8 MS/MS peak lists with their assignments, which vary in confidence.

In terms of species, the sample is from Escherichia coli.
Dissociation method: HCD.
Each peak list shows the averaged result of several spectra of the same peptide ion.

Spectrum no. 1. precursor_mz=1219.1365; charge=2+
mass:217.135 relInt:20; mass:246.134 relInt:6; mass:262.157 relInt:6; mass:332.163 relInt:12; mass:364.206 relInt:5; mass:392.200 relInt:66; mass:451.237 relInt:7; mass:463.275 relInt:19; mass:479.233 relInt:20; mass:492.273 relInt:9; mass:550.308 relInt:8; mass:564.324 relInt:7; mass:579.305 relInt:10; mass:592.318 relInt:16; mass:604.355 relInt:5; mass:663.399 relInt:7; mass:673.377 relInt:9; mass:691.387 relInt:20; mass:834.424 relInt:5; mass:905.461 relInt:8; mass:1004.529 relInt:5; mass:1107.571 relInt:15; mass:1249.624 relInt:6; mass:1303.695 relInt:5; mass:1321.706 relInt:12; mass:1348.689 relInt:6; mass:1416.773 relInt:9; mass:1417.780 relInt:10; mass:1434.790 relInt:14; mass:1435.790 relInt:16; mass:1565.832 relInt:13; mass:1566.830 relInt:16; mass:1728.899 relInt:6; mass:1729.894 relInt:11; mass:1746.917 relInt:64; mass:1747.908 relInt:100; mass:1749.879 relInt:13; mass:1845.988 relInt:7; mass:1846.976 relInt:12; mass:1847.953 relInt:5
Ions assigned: 834.424 (y7); 905.461 (y8); 1004.529 (y9); 1249.624 (y11); 1348.689 (y12); 1746.917 (y16); 1845.988 (y17); 592.318 (b5); 691.387 (b6); 1728.899 (y16-H2O); 1729.894 (y16-NH3); 673.377 (b6-H2O); 564.324 (a5); 663.399 (a6); 332.163 (internal SPF); 392.200 (internal PFF); 479.233 (internal SPFF); 1747.908 (y16 13C); 1846.976 (y17 13C); 1847.953 (y17 13C2)
Top hit: ISPFFVPSTIVNMVAGHLTIMY, probable, 90%
Calculated monoisotopic mass: 2436.2585 Da | Species: Escherichia coli

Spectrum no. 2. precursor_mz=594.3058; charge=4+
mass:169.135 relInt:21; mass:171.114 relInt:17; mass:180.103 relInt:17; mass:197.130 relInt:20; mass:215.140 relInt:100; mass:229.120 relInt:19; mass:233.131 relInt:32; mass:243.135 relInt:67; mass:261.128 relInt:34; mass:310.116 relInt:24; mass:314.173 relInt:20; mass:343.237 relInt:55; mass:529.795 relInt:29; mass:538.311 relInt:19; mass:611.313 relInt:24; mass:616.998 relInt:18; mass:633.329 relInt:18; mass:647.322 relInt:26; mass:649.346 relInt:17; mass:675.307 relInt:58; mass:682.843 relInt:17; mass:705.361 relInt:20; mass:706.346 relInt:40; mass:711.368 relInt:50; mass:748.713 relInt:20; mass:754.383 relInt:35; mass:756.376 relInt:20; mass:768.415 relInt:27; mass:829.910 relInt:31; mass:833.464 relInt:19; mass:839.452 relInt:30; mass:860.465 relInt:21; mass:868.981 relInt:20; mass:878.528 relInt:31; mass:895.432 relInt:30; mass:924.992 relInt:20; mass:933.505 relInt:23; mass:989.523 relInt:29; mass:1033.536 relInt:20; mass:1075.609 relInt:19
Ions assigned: 343.237 (y3); 768.415 (y6); 839.452 (y7); 1033.536 (y9); 711.368 (y18+++); 754.383 (y19+++); 243.135 (b2); 314.173 (b3); 215.140 (a2)
Top hit: IEALYDREHTLGHAFFMPVK, probable, 90%
Calculated monoisotopic mass: 2373.1940 Da

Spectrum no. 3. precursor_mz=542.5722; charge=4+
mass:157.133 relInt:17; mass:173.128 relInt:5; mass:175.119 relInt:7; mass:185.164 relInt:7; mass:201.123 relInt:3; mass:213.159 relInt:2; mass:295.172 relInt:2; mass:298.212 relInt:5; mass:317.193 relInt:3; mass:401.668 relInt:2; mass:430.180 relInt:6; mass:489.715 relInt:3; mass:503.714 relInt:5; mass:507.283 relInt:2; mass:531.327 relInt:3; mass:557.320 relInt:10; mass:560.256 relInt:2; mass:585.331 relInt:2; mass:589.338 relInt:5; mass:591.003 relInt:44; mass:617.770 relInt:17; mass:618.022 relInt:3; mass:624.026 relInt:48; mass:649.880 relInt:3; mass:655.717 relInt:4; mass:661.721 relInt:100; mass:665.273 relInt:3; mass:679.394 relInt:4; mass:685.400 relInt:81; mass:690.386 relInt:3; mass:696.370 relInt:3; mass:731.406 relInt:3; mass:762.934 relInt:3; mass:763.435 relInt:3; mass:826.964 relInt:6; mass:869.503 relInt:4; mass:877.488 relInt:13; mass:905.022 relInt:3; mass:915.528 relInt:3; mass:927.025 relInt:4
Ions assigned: 175.119 (y1); 317.193 (y3); 531.327 (y5); 731.406 (y7); 915.528 (y9); 649.880 (y13++); 557.320 (y17+++); 591.003 (y18+++); 624.026 (y19+++); 661.721 (y20+++); 685.400 (y21+++); 298.212 (b3); 762.934 (y15-NH3++); 826.964 (y17-NH3++); 877.488 (y18-NH3++); 927.025 (y19-NH3++); 157.133 (a2); 173.128 (internal VT-CO); 185.164 (internal LV-CO); 201.123 (internal VT); 213.159 (internal LV); 763.435 (y15-NH3++ 13C)
Top hit: IALVTGASRGIGRAIAETLAAR, secure, 99%
Calculated monoisotopic mass: 2166.2597 Da | Species: Escherichia coli

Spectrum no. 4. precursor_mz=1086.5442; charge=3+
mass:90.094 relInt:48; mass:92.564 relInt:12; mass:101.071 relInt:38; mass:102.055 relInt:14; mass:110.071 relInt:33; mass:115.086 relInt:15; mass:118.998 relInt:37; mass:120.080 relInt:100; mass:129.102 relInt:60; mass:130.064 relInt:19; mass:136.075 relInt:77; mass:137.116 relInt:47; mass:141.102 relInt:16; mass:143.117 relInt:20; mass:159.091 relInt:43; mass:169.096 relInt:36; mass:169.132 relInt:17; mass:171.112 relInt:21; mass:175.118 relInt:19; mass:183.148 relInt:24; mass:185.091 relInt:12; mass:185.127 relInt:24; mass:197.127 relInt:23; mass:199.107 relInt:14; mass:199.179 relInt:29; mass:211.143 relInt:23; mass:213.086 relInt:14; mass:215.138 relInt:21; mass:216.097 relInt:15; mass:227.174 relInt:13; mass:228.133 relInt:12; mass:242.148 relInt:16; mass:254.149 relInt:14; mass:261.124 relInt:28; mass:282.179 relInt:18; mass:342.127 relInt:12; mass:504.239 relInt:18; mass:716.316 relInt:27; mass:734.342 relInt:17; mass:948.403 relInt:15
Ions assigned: 175.118 (y1); 504.239 (y4); 716.316 (y6); 948.403 (y8); 227.174 (b2); 734.342 (b16++); 199.179 (a2); 342.127 (internal PDE); 102.055 (immonium E); 110.071 (immonium H); 120.080 (immonium F)
Top hit: IISVN(+0.98)GAAAHCASVGDIVIIASFVTMPDEEAR, uncertain, 60%

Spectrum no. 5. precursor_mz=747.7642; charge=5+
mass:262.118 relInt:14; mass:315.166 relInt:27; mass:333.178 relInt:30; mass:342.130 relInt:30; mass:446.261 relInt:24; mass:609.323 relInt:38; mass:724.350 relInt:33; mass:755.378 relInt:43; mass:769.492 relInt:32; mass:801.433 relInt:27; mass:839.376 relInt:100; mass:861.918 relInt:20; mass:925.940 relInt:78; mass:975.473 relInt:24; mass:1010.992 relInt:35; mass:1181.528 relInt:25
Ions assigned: 333.178 (y3); 446.261 (y4); 609.323 (y5); 724.350 (y6); 839.376 (y7); 1181.528 (y10); 755.378 (b14++); 925.940 (b17++); 975.473 (b18++); 1010.992 (b19++); 315.166 (y3-H2O); 342.130 (internal PDE)
Top hit: KAPTADLEDDRPSLPDEVALGVTYDNIDDYLEGK, probable, 90%
Calculated monoisotopic mass: 3733.7847 Da | Species: Escherichia coli

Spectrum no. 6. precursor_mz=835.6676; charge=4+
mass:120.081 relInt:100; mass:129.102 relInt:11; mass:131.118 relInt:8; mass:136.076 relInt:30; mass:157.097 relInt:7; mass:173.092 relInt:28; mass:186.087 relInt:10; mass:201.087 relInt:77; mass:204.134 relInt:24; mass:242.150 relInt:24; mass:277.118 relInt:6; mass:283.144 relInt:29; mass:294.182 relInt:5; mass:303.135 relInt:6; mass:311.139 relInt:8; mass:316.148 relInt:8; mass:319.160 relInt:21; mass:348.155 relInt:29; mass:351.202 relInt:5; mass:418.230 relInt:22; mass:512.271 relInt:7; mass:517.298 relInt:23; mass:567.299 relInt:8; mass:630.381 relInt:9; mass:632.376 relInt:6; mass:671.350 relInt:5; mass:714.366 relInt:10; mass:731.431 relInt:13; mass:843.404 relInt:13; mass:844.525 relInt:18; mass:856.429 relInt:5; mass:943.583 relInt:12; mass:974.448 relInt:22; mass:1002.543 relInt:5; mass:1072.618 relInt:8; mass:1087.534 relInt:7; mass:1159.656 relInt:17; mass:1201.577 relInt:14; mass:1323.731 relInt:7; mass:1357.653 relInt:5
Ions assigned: 204.134 (y2); 319.160 (y3); 418.230 (y4); 517.298 (y5); 630.381 (y6); 731.431 (y7); 943.583 (y9); 1072.618 (y10); 1159.656 (y11); 129.102 (y1-H2O); 173.092 (internal AE-CO); 201.087 (internal AE); 277.118 (internal EF); 283.144 (internal FY-CO); 311.139 (internal FY); 316.148 (internal SEV); 348.155 (internal AEF); 120.081 (immonium F); 136.076 (immonium Y)
Top hit: IELDHDKVM(+15.99)N(+0.98)MQAKAEFYSEVLTIVVDGK, uncertain, 45% / IELDHDKVMN(+0.98)M(+15.99)QAKAEFYSEVLTIVVDGK, uncertain, 45%
These differ only in where the modification sits.
Species: Escherichia coli

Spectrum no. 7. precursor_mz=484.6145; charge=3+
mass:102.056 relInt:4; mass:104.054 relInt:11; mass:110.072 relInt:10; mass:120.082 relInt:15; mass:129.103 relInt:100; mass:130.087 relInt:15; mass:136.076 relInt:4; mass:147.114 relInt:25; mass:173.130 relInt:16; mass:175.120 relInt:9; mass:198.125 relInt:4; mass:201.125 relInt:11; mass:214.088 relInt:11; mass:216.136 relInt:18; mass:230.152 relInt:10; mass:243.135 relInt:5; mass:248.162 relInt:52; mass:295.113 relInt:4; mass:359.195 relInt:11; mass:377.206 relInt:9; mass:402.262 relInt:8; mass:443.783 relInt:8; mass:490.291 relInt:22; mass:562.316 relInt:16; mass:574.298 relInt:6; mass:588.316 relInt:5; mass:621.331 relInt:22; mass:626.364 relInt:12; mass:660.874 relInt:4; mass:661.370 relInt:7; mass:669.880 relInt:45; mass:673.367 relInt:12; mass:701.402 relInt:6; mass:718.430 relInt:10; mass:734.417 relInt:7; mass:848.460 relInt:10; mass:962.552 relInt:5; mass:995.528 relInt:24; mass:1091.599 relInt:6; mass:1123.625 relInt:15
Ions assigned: 147.114 (y1); 248.162 (y2); 377.206 (y3); 490.291 (y4); 621.331 (y5); 734.417 (y6); 848.460 (y7); 995.528 (y8); 1123.625 (y9); 562.316 (y9++); 626.364 (y10++); 669.880 (y11++); 201.125 (b2); 718.430 (b6); 962.552 (b8); 129.103 (y1-H2O); 130.087 (y1-NH3); 230.152 (y2-H2O); 359.195 (y3-H2O); 660.874 (y11-H2O++); 661.370 (y11-NH3++); 701.402 (b6-NH3); 173.130 (a2); 198.125 (internal SK-H2O); 216.136 (internal SK); 243.135 (internal LE); 102.056 (immonium E); 104.054 (immonium M); 120.082 (immonium F)
Top hit: ISKKFNLMLETK, secure, 99%
Calculated monoisotopic mass: 1450.8218 Da | Species: Escherichia coli

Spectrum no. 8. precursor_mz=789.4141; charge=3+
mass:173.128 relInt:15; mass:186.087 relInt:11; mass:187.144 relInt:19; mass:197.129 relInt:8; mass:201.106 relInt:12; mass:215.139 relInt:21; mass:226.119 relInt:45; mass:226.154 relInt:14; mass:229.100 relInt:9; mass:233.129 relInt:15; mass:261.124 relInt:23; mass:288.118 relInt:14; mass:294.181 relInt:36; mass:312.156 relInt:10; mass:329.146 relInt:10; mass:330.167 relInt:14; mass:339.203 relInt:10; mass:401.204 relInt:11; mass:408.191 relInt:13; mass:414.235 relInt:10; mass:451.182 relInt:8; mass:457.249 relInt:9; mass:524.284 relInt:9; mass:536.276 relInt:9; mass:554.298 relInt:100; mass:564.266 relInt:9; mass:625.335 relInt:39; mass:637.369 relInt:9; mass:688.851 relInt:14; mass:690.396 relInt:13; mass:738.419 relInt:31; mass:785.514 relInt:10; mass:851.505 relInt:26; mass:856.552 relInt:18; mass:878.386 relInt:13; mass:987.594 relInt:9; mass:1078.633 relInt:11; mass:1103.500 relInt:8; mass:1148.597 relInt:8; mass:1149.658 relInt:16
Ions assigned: 294.181 (y2); 457.249 (y3); 554.298 (y4); 625.335 (y5); 738.419 (y6); 851.505 (y7); 1078.633 (y9); 1149.658 (y10); 215.139 (b2); 330.167 (b3); 401.204 (b4); 564.266 (b5); 197.129 (b2-H2O); 312.156 (b3-H2O); 187.144 (a2); 536.276 (a5); 186.087 (internal AN); 226.119 (internal PQ); 233.129 (internal PY-CO); 261.124 (internal PY); 288.118 (internal TDA); 339.203 (internal PQI); 408.191 (internal PYF); 451.182 (internal TDAY); 524.284 (internal PQIAN); 637.369 (internal PQIANL)
Top hit: ITDAYAEN(+0.98)PQIANLLLAPYFK, probable, 90% / ITDAYAENPQIAN(+0.98)LLLAPYFK, outside chance, 10%
These differ only in where the modification sits.
Calculated monoisotopic mass: 2365.2206 Da | Species: Escherichia coli